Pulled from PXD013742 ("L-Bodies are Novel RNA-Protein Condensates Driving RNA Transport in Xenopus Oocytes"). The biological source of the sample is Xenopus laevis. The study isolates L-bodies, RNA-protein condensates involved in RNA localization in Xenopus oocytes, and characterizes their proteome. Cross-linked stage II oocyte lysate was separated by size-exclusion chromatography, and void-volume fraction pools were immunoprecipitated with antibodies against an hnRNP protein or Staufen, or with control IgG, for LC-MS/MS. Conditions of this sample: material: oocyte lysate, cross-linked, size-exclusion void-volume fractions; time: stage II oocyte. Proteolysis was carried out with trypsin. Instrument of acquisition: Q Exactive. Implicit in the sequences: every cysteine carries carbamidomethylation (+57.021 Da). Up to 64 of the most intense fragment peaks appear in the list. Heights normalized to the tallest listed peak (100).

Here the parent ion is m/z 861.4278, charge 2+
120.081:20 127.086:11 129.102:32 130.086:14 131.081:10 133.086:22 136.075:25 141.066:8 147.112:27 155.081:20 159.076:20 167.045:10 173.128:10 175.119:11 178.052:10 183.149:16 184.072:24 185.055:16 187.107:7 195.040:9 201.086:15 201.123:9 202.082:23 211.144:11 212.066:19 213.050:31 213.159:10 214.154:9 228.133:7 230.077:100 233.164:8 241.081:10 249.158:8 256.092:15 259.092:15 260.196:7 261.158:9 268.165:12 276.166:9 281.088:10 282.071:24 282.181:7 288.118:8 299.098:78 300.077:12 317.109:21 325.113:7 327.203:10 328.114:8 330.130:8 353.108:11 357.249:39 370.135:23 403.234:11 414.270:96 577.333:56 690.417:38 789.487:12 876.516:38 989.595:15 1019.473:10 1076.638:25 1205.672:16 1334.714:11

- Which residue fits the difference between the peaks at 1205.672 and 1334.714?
  The gap is 129.042, which matches glutamate (E), residue mass 129.043.

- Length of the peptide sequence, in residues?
  The peptide has 16 residues.

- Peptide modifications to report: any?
  No, there is none to report.

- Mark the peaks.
  - y1, 147.112
- y2, 260.196
- y3, 357.249
- y4, 414.270
- y5, 577.333
- y6, 690.417
- y7, 789.487
- y8, 876.516
- y9, 989.595
- y10, 1076.638
- y11, 1205.672
- y12, 1334.714
- b2, 230.077
- b3, 317.109
- y1-H2O, 129.102
- y1-NH3, 130.086
- b2-H2O, 212.066
- b2-NH3, 213.050
- b3-H2O, 299.098
- b4-H2O, 370.135
- a2, 202.082
- int GP-CO, 127.086
- int SA-CO, 131.081
- int SA-H2O, 141.066
- int GP, 155.081
- int SA, 159.076
- int SL-CO, 173.128
- int PL-CO, 183.149
- int SV, 187.107
- int AE, 201.086
- int SL, 201.123
- int PL, 211.144
- int VL, 213.159
- int EE-H2O, 241.081
- int EE, 259.092
- int GPL, 268.165
- int SAE, 288.118
- int AEE, 330.130
- immonium Y, 136.075

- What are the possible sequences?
  1. NDSAEESLSVLYGPLK | 99%

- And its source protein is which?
  Protein PAT1 homolog 2 (patl2, Q4V7K4), residues 586 to 601; it is shared, with other genes numbering 2.

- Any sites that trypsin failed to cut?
  No missed sites.